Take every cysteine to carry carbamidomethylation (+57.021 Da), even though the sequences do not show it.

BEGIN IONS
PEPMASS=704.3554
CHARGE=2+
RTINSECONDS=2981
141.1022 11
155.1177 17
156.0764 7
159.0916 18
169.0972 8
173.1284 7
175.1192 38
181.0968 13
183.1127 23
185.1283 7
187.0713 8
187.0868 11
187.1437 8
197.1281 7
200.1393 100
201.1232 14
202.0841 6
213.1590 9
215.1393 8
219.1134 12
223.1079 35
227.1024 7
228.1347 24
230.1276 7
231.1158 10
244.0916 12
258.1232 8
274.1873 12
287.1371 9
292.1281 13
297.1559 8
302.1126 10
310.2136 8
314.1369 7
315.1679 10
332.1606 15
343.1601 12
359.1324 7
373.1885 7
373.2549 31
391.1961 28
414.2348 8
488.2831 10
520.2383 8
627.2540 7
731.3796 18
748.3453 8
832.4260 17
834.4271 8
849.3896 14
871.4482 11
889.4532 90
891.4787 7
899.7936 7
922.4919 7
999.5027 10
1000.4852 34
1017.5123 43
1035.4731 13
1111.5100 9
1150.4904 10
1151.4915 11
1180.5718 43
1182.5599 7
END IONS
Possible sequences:
1. NLYQGTGWDVVR | almost certain
Chemical formula: C63H94N18O19
Theoretical neutral mass: 1406.6943 Da
Intensity explained: 57%
Source protein: arginine--tRNA ligase (MMYC01_201826, A0A175WFY8)
Protein positions: 190-201
Organism: Madurella mycetomatis
Precursor neutral mass: 1406.696 Da
Residues the ladder does not order: N1-L2, G7-W8
Fragment ions: 159.09: immonium W, 175.12: y1, 200.14: a2, 228.13: b2, 274.19: y2, 287.14: internal-QGT, 292.13: internal-YQ, 302.11: internal-WD, 359.13: internal-GWD, 373.19: b3-H2O, 373.25: y3, 391.20: b3, 488.28: y4, 731.38: y6, 832.43: y7, 871.45: y8-H2O, 889.45: y8, 999.50: y9-H2O, 1000.49: y9-NH3, 1017.51: y9, 1180.57: y10

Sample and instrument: The sample was taken from Madurella mycetomatis. Mycelia grown 7 days in iron-deplete medium, ground in liquid nitrogen, SDS lysis, FASP tryptic digest; 250 ng peptides on Dionex RSLCnano with Q Exactive, 2 h 13 min gradient, Top15 DDA; Proteome Discoverer search. The sample: strain: MM55; material: mycelia; treatment: iron limitation; time: 7 days; medium: iron-deplete yeast nitrogen base with glucose and glutamine, pH 6.5; extract: SDS lysate, FASP tryptic digest. Proteins were cut into peptides with trypsin. Tandem mass spectra were obtained on Q Exactive by means of HCD fragmentation.